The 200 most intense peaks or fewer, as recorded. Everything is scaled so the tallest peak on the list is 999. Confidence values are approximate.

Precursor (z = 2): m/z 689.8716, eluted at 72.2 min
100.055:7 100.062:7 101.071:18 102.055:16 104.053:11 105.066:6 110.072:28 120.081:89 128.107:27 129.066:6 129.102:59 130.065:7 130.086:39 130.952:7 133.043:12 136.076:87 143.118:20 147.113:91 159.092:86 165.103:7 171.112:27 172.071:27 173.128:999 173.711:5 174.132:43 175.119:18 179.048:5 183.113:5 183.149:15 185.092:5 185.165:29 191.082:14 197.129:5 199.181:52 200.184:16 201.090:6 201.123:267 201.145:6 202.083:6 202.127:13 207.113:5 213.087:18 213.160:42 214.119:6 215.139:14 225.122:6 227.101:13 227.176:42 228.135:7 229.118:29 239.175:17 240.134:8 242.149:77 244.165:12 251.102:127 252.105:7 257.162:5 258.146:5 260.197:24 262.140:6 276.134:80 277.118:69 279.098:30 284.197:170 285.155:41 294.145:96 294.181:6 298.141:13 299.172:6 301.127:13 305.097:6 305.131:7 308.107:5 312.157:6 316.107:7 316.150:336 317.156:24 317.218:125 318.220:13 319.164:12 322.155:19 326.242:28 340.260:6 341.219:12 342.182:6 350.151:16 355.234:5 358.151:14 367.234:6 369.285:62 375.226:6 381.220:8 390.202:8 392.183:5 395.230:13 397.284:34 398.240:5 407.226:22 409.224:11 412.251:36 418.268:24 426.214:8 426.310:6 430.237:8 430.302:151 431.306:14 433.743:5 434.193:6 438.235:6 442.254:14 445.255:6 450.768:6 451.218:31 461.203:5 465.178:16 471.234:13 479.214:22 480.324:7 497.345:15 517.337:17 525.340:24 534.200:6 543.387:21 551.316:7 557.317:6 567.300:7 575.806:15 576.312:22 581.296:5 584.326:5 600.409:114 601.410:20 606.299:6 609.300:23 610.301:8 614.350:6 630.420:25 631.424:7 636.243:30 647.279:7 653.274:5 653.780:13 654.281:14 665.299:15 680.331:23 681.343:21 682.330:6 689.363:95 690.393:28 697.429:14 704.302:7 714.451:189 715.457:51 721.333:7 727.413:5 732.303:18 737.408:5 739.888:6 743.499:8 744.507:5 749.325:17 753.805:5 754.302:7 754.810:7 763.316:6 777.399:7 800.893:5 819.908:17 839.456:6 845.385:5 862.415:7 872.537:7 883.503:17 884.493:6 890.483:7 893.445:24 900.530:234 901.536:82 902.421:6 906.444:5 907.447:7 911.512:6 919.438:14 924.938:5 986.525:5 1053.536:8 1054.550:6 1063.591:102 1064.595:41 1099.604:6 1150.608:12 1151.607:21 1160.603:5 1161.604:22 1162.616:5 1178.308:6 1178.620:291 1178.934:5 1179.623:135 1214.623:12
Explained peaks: 147.113 [y1], 260.197 [y2], 317.218 [y3], 430.302 [y4], 543.387 [y5], 600.409 [y6], 714.451 [y7], 900.530 [y8], 450.768 [y8^2+], 1063.591 [y9], 1178.620 [y10], 201.123 [b2], 316.150 [b3], 479.214 [b4], 665.299 [b5], 129.102 [y1-H2O], 130.086 [y1-NH3], 697.429 [y7-NH3], 883.503 [y8-NH3], 442.254 [y8-NH3^2+], 1160.603 [y10-H2O], 1161.604 [y10-NH3], 581.296 [y10-NH3^2+], 183.113 [b2-H2O], 298.141 [b3-H2O], 461.203 [b4-H2O], 647.279 [b5-H2O], 1214.623 [b11-H2O], 173.128 [a2], 451.218 [a4], 143.118 [internal-GI-CO], 171.112 [internal-GI], 172.071 [internal-NG], 199.181 [internal-IL-CO], 227.176 [internal-IL], 229.118 [internal-ID], 251.102 [internal-DY-CO], 279.098 [internal-DY], 284.197 [internal-GIL], 285.155 [internal-NGI], 301.127 [internal-WN], 322.155 [internal-YW-CO], 341.219 [internal-GILG], 350.151 [internal-YW], 358.151 [internal-WNG], 392.183 [internal-IDY], 397.284 [internal-ILGL], 398.240 [internal-NGIL], 465.178 [internal-DYW], 471.234 [internal-WNGI], 136.076 [Imm-Y], 159.092 [Imm-W], 174.132 [a2 M+1], 200.184 [internal-IL-CO M+1], 202.127 [b2 M+1], 252.105 [internal-DY-CO M+1], 317.156 [b3 M+1], 318.220 [y3 M+1], 431.306 [y4 M+1], 601.410 [y6 M+1], 715.457 [y7 M+1], 901.536 [y8 M+1], 1064.595 [y9 M+1], 1162.616 [y10-NH3 M+1], 1179.623 [y10 M+1]
Putative peptide: SIDYWNGILGLK [99%]
PTMs: none
Formula: C65H99N15O18
Intensity explained: 70%
Bonds covered: 10 of 11
Protein match: VOC domain-containing protein (PSYICH_LOCUS11463, A0A9P0D3L7)
Protein positions: 151-162
Species: Psylliodes chrysocephalus
Order not fixed by the main ion series: S1-I2

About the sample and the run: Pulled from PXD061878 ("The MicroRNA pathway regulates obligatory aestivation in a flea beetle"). The sample under study is from Psylliodes chrysocephalus. Experimental condition: material: whole body, adult females (pool of 4). Digested with trypsin. The peptide ions were fragmented by HCD; the mass spectrometer was Q Exactive.